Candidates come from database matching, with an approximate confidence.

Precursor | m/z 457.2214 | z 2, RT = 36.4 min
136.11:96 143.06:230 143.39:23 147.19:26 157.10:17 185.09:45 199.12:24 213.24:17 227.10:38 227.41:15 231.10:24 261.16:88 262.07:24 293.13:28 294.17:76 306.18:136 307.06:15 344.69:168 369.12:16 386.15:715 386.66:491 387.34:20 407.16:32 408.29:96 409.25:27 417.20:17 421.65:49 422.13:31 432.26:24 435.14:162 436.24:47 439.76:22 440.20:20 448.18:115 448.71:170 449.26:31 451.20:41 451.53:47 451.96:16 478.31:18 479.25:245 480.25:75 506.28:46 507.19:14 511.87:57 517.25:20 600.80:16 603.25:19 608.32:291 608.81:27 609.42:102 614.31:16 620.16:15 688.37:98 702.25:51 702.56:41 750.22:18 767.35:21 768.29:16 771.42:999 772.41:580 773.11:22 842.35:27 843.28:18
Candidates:
- AAYEANFK, 99%
PTMs: none | Formula: C42H60N10O13 | Error: -6.4 ppm | Explained intensity: 66% | Bond coverage: 7 of 7 | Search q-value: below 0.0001 | Organism: Prymnesium parvum | Neutral mass: 912.428 Da | Order not shown by the fragments: none
Annotation: y6 = 771.42, y6 2+ = 386.15, y6 13C = 772.41, y5 = 608.32, y4 = 479.25, b2 = 143.06, b4 = 435.14, b3 = 306.18, precursor-H2O 2+ = 448.18, y3 = 408.29, immonium Y = 136.11, y2 = 294.17, y4 13C = 480.25, b4 13C = 436.24, b5 = 506.28, y7 = 842.35, y3 13C = 409.25, y1 = 147.19, b7 = 767.35, y7 13C = 843.28, b5 13C = 507.19

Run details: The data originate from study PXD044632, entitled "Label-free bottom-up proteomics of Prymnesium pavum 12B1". The sample was prepared from Prymnesium parvum. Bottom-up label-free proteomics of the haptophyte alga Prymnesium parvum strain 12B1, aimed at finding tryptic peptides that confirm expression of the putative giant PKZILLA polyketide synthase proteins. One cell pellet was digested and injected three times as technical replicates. Sample conditions: strain: 12B1; material: lyophilized cell pellet; extract: tryptic peptides (urea/SDS lysate). Digest: trypsin. The instrument was Orbitrap Fusion, and the fragmentation method was CID. Expect fragment mass errors of up to 0.5 m/z.